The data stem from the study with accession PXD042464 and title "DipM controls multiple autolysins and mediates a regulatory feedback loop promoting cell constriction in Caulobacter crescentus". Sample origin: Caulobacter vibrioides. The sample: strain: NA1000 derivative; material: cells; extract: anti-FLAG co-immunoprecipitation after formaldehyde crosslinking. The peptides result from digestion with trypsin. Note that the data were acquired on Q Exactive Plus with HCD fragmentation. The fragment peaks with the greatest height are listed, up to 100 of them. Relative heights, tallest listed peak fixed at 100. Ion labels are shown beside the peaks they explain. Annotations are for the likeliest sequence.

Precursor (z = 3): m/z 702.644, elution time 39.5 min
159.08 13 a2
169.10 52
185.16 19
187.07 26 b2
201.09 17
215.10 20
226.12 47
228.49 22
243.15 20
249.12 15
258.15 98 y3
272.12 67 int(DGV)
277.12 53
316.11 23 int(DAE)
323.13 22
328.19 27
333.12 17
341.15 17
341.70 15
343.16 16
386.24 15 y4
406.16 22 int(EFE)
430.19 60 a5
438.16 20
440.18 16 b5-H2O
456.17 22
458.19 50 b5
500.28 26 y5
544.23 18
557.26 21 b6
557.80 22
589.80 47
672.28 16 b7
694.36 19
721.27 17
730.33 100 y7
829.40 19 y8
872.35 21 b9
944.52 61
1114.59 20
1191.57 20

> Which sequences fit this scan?
ADDGVVDAEFEEVDDNKPAA
Posterior probability: 99%

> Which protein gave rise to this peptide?
Chaperone protein DnaK (dnaK, P20442), residues 612 to 631.